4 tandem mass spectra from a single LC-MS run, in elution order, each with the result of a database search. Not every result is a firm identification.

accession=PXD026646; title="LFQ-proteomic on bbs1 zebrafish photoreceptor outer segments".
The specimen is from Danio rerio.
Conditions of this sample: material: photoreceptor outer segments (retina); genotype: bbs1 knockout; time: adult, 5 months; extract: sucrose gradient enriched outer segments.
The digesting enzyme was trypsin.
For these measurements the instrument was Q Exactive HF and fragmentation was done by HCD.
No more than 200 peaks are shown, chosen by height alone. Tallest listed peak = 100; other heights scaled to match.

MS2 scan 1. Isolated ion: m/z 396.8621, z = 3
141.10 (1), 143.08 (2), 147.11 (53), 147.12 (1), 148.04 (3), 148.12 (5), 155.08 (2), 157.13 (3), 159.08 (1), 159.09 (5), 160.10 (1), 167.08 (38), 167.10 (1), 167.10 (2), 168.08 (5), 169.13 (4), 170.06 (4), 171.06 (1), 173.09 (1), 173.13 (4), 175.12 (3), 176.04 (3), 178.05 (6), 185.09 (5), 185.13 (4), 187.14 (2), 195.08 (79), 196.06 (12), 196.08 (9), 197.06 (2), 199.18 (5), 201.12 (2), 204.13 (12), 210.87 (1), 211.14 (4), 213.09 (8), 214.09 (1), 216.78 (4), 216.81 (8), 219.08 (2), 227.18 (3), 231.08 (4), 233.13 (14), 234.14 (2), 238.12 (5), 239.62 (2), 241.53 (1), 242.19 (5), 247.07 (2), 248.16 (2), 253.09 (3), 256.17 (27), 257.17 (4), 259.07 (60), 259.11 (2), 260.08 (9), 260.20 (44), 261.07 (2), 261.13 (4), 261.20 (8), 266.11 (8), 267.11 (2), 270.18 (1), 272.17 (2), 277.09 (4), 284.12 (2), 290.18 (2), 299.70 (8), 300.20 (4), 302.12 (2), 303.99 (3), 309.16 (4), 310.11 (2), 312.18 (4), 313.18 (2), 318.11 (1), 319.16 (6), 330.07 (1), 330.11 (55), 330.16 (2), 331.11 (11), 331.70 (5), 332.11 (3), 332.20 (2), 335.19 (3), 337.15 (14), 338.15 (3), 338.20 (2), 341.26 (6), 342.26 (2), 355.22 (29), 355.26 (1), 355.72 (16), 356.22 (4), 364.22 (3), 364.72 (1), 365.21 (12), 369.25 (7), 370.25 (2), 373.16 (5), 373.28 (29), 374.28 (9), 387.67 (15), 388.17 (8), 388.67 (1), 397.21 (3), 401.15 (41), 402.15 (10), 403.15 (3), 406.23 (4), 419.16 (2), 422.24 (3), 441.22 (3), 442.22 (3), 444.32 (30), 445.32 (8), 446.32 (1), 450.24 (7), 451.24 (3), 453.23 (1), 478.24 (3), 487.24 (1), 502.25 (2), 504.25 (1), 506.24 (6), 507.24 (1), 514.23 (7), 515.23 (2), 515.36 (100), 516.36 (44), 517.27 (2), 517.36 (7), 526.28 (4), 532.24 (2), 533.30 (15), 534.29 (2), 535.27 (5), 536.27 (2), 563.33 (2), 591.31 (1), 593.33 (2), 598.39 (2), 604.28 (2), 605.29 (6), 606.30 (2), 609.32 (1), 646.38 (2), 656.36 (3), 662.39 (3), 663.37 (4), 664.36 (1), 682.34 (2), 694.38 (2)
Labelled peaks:
  147.11 y1 +K
  248.16 y2 +T
  335.19 y3 +S
  406.23 y4 +A
  535.27 y5 +E
  682.34 y6 +F
  253.09 b2 +DH
  310.11 b3 +G
  506.24 b5 +PV
  478.24 a5
  148.12 y1 M+1
  507.24 b5 M+1
  536.27 y5 M+1
Peptide call: DHGPVFEASTK via the M+1 peak - 0.70; else something else - 0.30

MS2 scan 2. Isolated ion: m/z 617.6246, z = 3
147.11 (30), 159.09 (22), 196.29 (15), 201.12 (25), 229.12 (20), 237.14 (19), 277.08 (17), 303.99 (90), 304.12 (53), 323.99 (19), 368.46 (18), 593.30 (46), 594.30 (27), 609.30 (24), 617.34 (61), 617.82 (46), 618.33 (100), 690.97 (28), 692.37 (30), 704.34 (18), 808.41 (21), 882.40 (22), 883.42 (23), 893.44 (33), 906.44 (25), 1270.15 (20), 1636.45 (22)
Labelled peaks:
  147.11 y1 +K
  609.30 y5
  882.40 y7 +SW
  237.14 b2 +HV
  593.30 b6
  692.37 b7 +V
  159.09 imm W
  594.30 b6 M+1
Peptide call: HVVAGEVEM(ox)SWNSFNK via the M+1 peak - 0.90
Chemical formula: C81H120N22O26S
Calculated mass: 1848.8465 Da
Share of listed intensity explained: 25%

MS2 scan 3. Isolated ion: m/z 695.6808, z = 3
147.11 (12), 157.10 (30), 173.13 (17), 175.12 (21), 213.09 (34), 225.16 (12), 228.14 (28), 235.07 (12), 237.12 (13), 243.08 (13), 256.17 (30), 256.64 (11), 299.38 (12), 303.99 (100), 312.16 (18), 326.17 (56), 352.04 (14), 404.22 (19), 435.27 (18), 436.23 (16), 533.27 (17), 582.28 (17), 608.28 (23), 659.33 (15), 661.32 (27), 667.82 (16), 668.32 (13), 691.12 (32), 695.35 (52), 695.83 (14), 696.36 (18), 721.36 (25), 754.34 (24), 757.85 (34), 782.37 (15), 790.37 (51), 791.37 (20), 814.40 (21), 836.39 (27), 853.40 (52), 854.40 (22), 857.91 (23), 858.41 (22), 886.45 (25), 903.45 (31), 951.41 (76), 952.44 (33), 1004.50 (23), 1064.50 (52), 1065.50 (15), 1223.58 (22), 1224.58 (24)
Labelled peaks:
  175.12 y1 +R
  404.22 y3 +TQ
  533.27 y4 +E
  661.32 y5 +Q
  790.37 y6 +E
  903.45 y7 +L
  1004.50 y8 +T
  213.09 b2 +DP
  312.16 b3 +V
  754.34 b8
  853.40 b9 +V
  791.37 y6 M+1
  854.40 b9 M+1
Peptide call: DPVAQGDAVVQTLEQETQR via the M+1 peak - 0.99
Chemical formula: C86H142N26O34
Calculated mass: 2083.0182 Da
Share of listed intensity explained: 26%

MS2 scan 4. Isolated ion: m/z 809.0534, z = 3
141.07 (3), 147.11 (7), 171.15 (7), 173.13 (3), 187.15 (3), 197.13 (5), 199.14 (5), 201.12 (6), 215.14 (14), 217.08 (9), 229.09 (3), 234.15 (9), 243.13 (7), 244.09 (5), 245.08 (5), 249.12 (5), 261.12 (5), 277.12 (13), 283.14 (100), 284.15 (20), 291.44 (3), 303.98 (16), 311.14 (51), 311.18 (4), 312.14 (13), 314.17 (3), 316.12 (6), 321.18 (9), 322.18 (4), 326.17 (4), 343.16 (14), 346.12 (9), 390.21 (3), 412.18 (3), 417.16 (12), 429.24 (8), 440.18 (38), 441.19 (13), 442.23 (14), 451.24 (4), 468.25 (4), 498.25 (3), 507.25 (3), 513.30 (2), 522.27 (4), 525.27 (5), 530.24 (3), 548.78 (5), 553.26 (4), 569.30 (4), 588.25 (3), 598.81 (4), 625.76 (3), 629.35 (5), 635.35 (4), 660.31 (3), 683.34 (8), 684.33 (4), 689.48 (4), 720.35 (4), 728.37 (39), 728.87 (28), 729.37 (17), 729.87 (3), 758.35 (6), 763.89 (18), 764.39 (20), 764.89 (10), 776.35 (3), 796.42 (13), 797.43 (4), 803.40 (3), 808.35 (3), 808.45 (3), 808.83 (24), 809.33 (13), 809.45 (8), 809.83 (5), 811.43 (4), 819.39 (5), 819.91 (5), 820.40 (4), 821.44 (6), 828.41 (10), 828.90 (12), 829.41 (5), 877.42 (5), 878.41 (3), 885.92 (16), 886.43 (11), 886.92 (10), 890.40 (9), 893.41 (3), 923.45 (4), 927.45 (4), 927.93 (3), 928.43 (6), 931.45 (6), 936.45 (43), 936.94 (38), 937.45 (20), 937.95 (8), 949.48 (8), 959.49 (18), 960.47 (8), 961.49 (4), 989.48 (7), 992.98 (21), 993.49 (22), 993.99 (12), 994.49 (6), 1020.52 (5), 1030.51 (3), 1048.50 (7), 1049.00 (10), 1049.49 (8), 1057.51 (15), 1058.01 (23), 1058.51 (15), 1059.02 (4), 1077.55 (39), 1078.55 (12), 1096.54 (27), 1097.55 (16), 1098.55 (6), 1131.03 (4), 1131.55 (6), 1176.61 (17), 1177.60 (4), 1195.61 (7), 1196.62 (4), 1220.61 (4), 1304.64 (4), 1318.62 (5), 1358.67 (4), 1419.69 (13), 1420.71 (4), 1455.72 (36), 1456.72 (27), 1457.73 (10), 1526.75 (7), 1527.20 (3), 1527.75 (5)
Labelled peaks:
  147.11 y1 +K
  234.15 y2 +S
  321.18 y3 +S
  468.25 y4 +F
  569.30 y5 +T
  683.34 y6 +N
  796.42 y7 +L
  959.49 y8 +Y
  1096.54 y9 +H
  548.78 y9^2
  1195.61 y10 +V
  1358.67 y11 +Y
  1455.72 y12 +P
  728.37 y12^2
  1526.75 y13 +A
  763.89 y13^2
  828.41 y14^2 +E
  885.92 y15^2 +D
  936.45 y16^2 +T
  992.98 y17^2 +I
  1057.51 y18^2 +E
  1131.03 y19^2 +F
  311.14 b2 +YF
  440.18 b3 +E
  553.26 b4 +I
  928.43 b15^2
  390.21 y7-NH3^2
  819.39 y14-H2O^2
  927.45 y16-H2O^2
  927.93 y16-NH3^2
  1048.50 y18-H2O^2
  1049.00 y18-NH3^2
  283.14 a2
  412.18 a3
  525.27 a4
  187.15 int(IT-CO)
  197.13 int(IT-H2O)
  215.14 int(IT)
  217.08 int(TD)
  243.13 int(EI)
  245.08 int(DE)
  249.12 int(TF)
  261.12 int(PY)
  277.12 int(FE)
  316.12 int(DEA)
  346.12 int(TDE)
  417.16 int(TDEA)
  284.15 a2 M+1
  312.14 b2 M+1
  684.33 y6 M+1
  728.87 y12^2 M+1
  729.37 y12^2 M+2
  729.87 y12^2 M+3
  764.39 y13^2 M+1
  764.89 y13^2 M+2
  797.43 y7 M+1
  886.43 y15^2 M+1
  936.94 y16^2 M+1
  937.45 y16^2 M+2
  937.95 y16^2 M+3
  993.49 y17^2 M+1
  993.99 y17^2 M+2
  994.49 y17^2 M+3
  1049.49 y18-NH3^2 M+1
  1058.01 y18^2 M+1
  1058.51 y18^2 M+2
  1059.02 y18^2 M+3
  1097.55 y9 M+1
  1098.55 y9 M+2
  1196.62 y10 M+1
  1456.72 y12 M+1
  1457.73 y12 M+2
  1527.75 y13 M+1
Peptide call: YFEITDEAPYVHYLNTFSSK via the M+1 peak - 0.99
Chemical formula: C114H158N24O35
Calculated mass: 2423.1321 Da
Share of listed intensity explained: 69%